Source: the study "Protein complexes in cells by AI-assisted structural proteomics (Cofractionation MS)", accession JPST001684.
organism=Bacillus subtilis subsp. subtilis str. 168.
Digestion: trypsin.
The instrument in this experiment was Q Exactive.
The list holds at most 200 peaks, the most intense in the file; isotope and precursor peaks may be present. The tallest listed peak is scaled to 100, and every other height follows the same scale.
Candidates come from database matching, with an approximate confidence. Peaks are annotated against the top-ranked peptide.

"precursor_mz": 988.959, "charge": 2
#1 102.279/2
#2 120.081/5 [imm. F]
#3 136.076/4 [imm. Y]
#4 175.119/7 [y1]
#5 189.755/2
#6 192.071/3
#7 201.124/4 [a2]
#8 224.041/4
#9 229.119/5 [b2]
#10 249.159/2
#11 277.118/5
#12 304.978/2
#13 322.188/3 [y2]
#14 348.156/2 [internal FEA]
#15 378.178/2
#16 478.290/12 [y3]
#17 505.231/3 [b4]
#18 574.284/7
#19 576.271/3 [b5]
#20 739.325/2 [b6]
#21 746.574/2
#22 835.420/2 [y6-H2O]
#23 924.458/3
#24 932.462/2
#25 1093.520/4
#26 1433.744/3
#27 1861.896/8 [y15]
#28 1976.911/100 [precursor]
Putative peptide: DIFEAYQGEAPYDRFR
Certainty: 99%
PTMs: none; Formula: C90H125N23O28; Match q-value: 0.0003; Protein match: Uncharacterized aminotransferase YhxA (yhxA, P33189); Taxon: Bacillus subtilis; Neutral mass: 1975.903 Da; Order not shown by the fragments: F3-E4, Q7-D13